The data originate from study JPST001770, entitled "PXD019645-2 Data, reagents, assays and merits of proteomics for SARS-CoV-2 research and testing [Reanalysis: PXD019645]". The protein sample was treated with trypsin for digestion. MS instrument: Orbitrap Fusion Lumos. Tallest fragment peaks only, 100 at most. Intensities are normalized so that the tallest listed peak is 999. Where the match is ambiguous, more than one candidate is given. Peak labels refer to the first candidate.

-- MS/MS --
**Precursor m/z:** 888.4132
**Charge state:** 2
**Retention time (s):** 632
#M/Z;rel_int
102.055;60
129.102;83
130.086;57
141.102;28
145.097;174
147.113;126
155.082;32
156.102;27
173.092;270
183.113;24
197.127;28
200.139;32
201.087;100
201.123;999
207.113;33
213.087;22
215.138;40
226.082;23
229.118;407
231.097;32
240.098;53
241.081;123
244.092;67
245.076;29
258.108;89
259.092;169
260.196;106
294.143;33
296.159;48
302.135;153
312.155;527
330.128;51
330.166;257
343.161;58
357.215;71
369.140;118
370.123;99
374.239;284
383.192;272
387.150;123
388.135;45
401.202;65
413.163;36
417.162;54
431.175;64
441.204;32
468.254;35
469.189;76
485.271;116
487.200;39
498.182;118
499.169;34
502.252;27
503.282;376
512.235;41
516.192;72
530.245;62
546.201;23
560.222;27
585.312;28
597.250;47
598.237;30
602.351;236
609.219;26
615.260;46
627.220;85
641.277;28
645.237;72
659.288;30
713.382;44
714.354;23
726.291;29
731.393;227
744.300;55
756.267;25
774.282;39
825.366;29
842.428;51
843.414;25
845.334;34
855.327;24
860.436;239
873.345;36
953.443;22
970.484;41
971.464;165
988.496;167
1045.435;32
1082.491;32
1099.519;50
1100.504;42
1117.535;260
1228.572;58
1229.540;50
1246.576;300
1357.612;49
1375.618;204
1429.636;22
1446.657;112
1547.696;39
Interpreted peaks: imm(E) = 102.055 | y1-18 = 129.102 | y1-17 = 130.086 | int(TA-28) = 145.097 | y1 = 147.113 | int(TA-18) = 155.082 | int(TA) = 173.092 | int(IT-18) = 197.127 | int(AE) = 201.087 | a2 = 201.123 | int(IT) = 215.138 | int(EN-18) = 226.082 | b2 = 229.118 | int(EE-28) = 231.097 | int(EQ-18) = 240.098 | int(EE-18) = 241.081 | int(EN) = 244.092 | int(EQ) = 258.108 | int(EE) = 259.092 | y2 = 260.196 | int(TAE) = 302.135 | b3-18 = 312.155 | int(AEE) = 330.128 | b3 = 330.166 | int(VEN) = 343.161 | y3-17 = 357.215 | int(EEQ-18) = 369.140 | int(EEE-18) = 370.123 | y3 = 374.239 | b4-18 = 383.192 | int(EEQ) = 387.150 | int(EEE) = 388.135 | b4 = 401.202 | int(TAEE) = 431.175 | y4-18 = 485.271 | int(EEVE) = 487.200 | a5 = 502.252 | y4 = 503.282 | b5-18 = 512.235 | int(EEEQ) = 516.192 | b5 = 530.245 | y5 = 602.351 | b6-18 = 641.277 | b6 = 659.288 | y6-18 = 713.382 | y6 = 731.393 | y7-18 = 842.428 | y7-17 = 843.414 | y7 = 860.436 | y8-18 = 970.484 | y8-17 = 971.464 | y8 = 988.496 | b9 = 1045.435 | y9-18 = 1099.519 | y9-17 = 1100.504 | y9 = 1117.535 | y10-18 = 1228.572 | y10 = 1246.576 | y11-18 = 1357.612 | y11 = 1375.618 | y12-17 = 1429.636 | y12 = 1446.657 | y13 = 1547.696
Interpretation: DITAEEEQEEVENLK - 99%
Modified residues: none
Elemental formula: C73H118N18O33
Theoretical neutral mass: 1774.8109 Da
Error: +0.6 ppm
Measured neutral mass: 1774.812 Da
Residues the ladder does not order: D1-I2